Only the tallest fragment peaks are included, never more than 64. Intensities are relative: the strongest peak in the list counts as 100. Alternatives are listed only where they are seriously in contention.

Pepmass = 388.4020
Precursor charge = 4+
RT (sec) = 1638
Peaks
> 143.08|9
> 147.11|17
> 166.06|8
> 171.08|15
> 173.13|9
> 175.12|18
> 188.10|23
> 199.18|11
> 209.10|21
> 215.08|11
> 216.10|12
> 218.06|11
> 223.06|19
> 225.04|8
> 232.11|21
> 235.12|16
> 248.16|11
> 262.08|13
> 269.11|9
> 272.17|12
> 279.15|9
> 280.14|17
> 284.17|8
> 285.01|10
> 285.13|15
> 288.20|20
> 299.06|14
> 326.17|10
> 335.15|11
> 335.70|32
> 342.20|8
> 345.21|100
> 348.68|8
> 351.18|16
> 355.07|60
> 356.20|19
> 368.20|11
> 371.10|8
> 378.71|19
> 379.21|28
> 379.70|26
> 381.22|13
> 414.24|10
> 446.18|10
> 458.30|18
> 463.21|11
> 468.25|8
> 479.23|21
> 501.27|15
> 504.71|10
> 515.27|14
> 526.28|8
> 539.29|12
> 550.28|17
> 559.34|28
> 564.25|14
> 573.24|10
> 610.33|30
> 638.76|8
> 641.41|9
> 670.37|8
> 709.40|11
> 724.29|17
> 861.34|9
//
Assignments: 175.12 y(1), 335.15 y(2), 463.21 y(3), 232.11 y(3)++, 564.25 y(4), 724.29 y(5), 861.34 y(6), 504.71 y(7)++, 573.24 y(8)++, 638.76 y(9)++, 446.18 y(3)-NH3
Best candidate: GGC(+57.02)MHFHC(+57.02)TQC(+57.02)R
Assignment confidence: probable
Modified residues: carbamidomethylation on C3, carbamidomethylation on C8 and carbamidomethylation on C11
Monoisotopic mass: 1549.5795 Da
Error: -0.4 ppm
Bond coverage: 9 of 11
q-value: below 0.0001
Species: Homo sapiens

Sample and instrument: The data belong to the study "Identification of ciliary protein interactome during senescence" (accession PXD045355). Species sampled: Homo sapiens. Sample conditions: strain: RPTEC/TERT1; material: renal proximal tubular epithelial cells; genotype: APEX2 only; extract: streptavidin enrichment of biotinylated proteins. Digestion of the proteins employed trypsin. MS/MS acquired on Q Exactive.